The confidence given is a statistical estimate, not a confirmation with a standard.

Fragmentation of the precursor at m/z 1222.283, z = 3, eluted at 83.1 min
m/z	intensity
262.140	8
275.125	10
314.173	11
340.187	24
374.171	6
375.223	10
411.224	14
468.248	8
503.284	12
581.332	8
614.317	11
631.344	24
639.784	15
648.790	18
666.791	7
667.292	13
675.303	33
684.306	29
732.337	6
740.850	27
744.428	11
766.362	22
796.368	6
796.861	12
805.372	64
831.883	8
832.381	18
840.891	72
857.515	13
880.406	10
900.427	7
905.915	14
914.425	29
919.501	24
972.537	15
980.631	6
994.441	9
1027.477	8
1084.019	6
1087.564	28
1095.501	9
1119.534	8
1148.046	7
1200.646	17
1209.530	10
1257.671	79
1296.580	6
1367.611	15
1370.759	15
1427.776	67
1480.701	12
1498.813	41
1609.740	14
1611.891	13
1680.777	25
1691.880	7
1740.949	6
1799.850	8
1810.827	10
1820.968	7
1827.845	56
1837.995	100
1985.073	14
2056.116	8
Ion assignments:
ion	m/z
y2	262.140
y3	375.223
y4	503.284
y5	631.344
y6	744.428
y7	857.515
y8	972.537
y9	1087.564
y10	1200.646
y11	1257.671
y12	1370.759
y13	1427.776
y14	1498.813
y15	1611.891
y16	1740.949
y17	1837.995
y17²⁺	919.501
y18	1985.073
y19	2056.116
b2	275.125
b5	667.292
b6	766.362
b7	880.406
b8	994.441
b9	1095.501
b10	1209.530
b11	1296.580
b11²⁺	648.790
b12	1367.611
b12²⁺	684.306
b13	1480.701
b13²⁺	740.850
b14	1609.740
b14²⁺	805.372
b15	1680.777
b15²⁺	840.891
b16	1827.845
b16²⁺	914.425
b18²⁺	1027.477
b19²⁺	1084.019
b20²⁺	1119.534
b21²⁺	1148.046
y5-NH3	614.317
y17-NH3	1820.968
b11-H2O²⁺	639.784
b12-H2O²⁺	675.303
b13-NH3²⁺	732.337
b14-H2O²⁺	796.368
b14-NH3²⁺	796.861
b15-H2O²⁺	831.883
b15-NH3²⁺	832.381
b16-NH3	1810.827
b16-NH3²⁺	905.915
a16	1799.850
internal ALE	314.173
internal PEL	340.187
internal FPE	374.171
internal PELA	411.224
internal PELAG	468.248
internal PELAGL	581.332
Likeliest peptide: HHQTYVNNTNSALEAFPELAGLGIDDLIQQLDK
Confidence: 0.99
Modified residues: none | Monoisotopic mass: 3663.8169 Da | Bond coverage: 28 of 32 | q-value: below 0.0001 | Source protein: Superoxide dismutase (sodA, A0A6L9JLF5) | Organism: Photorhabdus laumondii | Measured neutral mass: 3663.827 Da | Residues the ladder does not order: Q3-Y5, D32-K33

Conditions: Source organism: Photorhabdus laumondii. Enzymatic digestion was performed using trypsin. Which instrument? Q Exactive.